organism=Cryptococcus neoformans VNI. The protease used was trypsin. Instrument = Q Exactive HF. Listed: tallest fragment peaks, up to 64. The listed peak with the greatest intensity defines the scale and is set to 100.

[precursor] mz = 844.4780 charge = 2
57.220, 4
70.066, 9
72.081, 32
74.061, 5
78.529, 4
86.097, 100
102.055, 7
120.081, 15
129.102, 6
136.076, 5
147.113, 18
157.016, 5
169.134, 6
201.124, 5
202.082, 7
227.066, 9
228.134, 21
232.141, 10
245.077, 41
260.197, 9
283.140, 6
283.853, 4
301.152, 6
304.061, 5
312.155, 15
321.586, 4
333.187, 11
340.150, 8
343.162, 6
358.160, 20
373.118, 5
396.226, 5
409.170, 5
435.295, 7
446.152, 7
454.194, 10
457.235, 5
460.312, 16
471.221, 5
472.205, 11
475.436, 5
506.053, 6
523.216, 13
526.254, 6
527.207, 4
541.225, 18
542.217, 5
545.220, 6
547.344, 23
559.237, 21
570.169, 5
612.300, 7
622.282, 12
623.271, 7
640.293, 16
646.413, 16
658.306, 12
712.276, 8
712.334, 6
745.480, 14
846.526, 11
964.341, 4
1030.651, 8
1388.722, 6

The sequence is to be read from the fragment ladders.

The 2+ precursor at m/z 844.4780 corresponds to a neutral mass of 1686.941 Da.

y series, reading in from the C-terminus, initial value water plus a proton (19.018):
y1 147.113: +128.095 = K
y2 260.197: +113.084 = L/I
y4 460.312: +200.115 = a gap that fits L/I + S, or T + V (order open)
y5 547.344: +87.032 = S
y6 646.413: +99.069 = V
y7 745.480: +99.067 = V
y8 846.526: +101.046 = T
y10 1030.651: +184.125 = a gap that fits A + L/I (order open)
Gap between the last y ion and the whole peptide (MH+): 657.30 = residues left unassigned

For the b series, read from the N-terminus and start from a proton (1.007):
b2 245.077: +244.070 = a gap that fits D + E, or M(+15.99) + P (order open)
b3 358.160: +113.083 = L/I
b4 472.205: +114.045 = N
b5 559.237: +87.032 = S
b6 658.306: +99.069 = V

Partial sequence: <244.070>LNSV<184.125>TVVS<200.115>LK. Leu and Ile weigh the same, so both are written L.

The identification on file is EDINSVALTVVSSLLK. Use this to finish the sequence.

Gap 244.070 -> ED (244.070)
Gap 184.125 -> AL (184.121)
Gap 200.115 -> SL (200.116)
Whole peptide: calculated 1686.940 Da, measured 1686.941.

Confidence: firm, 99%
Annotated peaks:
- 72.081: imm. V
- 74.061: imm. T
- 86.097: imm. L/I
- 102.055: a1
- 129.102: y1-H2O
- 147.113: y1
- 201.124: internal TV
- 202.082: internal NS
- 227.066: b2-H2O
- 228.134: internal IN
- 245.077: b2
- 260.197: y2
- 283.140: internal NSV-H2O
- 301.152: internal NSV
- 340.150: b3-H2O
- 343.162: internal DIN
- 358.160: b3
- 454.194: b4-H2O
- 460.312: y4
- 472.205: b4
- 541.225: b5-H2O
- 547.344: y5
- 559.237: b5
- 640.293: b6-H2O
- 646.413: y6
- 658.306: b6
- 745.480: y7
- 846.526: y8
- 1030.651: y10